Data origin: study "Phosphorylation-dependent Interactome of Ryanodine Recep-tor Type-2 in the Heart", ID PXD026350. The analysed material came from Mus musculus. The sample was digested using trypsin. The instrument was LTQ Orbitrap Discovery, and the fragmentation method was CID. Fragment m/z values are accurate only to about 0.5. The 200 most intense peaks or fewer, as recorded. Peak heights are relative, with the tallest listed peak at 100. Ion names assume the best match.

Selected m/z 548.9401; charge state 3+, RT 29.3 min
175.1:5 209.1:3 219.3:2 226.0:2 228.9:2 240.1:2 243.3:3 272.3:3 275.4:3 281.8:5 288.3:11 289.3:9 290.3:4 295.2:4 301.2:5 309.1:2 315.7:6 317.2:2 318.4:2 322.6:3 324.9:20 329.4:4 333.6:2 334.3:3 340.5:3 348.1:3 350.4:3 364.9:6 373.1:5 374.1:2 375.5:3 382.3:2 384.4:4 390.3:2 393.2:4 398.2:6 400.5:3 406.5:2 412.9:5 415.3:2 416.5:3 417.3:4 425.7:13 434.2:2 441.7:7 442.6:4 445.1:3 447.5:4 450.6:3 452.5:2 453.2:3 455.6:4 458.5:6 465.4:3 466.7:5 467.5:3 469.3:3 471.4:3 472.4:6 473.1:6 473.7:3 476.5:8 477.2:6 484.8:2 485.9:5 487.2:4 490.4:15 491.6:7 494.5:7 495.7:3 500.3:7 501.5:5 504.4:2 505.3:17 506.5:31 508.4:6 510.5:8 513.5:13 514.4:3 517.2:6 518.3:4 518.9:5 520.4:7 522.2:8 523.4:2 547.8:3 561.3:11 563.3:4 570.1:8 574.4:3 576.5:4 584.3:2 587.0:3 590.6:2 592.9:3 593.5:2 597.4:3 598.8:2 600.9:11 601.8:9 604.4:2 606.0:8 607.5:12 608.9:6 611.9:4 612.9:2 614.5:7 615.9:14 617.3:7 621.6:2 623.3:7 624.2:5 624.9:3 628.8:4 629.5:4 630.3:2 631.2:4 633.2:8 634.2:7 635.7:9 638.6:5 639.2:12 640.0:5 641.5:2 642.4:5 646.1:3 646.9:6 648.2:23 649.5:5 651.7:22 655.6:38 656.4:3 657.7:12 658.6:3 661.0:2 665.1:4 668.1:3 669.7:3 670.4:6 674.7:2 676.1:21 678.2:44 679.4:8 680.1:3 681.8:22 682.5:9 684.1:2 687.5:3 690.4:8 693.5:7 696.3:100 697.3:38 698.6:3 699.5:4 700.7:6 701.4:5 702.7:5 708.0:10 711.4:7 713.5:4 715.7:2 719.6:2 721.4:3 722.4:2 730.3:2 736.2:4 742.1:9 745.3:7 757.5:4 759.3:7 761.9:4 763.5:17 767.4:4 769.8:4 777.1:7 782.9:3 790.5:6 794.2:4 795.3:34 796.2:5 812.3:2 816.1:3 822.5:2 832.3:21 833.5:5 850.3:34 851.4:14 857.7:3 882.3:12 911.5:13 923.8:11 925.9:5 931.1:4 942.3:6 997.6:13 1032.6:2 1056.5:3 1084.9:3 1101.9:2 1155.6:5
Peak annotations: y5 561.3, y6 +S 648.2, y6²⁺ 324.9, y7 +D 763.5, y8 +S 850.3, y8²⁺ 425.7, b5 696.3, b6 +V 795.3, b7 +S 882.3, b5-H2O 678.2, a4 505.3, y4 or b8-H2O²⁺ 490.4, b5-H2O 13C 679.4, b5 13C 697.3, b6 13C 796.2, y8 13C 851.4
First choice: [+57.0215]-RFDGYVSDSATNKK
Certainty: 0.65
Runners-up: RFD[+57.0215]GYVSDSATNKK (confidence 0.10)
The doubt is over which residue is modified.
Measured neutral mass: 1643.798 Da